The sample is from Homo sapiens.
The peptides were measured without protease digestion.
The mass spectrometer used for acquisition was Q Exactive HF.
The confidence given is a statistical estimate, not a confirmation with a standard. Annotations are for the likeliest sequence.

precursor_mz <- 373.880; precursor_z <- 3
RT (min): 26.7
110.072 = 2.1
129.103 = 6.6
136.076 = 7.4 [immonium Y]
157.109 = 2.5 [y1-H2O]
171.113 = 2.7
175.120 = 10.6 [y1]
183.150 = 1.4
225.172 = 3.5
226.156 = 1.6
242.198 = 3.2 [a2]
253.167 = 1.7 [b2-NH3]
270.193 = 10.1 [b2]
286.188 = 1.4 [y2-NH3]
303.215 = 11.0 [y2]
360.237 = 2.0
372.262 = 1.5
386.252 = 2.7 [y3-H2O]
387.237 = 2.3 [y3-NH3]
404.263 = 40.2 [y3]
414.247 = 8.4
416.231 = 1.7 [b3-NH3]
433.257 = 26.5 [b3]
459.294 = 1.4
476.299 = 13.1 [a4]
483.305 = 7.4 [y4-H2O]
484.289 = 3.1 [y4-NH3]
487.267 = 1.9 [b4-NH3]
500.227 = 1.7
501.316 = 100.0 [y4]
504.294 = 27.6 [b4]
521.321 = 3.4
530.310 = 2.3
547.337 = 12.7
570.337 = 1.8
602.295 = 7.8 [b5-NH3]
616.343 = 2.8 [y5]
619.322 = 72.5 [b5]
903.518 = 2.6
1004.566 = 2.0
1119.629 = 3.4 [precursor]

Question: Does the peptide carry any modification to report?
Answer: No, nothing to report.

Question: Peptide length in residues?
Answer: The peptide has 9 residues.

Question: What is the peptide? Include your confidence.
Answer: RIYADPTKR - 99%

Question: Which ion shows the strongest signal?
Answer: The peak at m/z 501.316 is assigned to y4, which represents the last 4 residues (PTKR), charge 1+.

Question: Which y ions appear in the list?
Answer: y1, y2, y3, y4 and y5.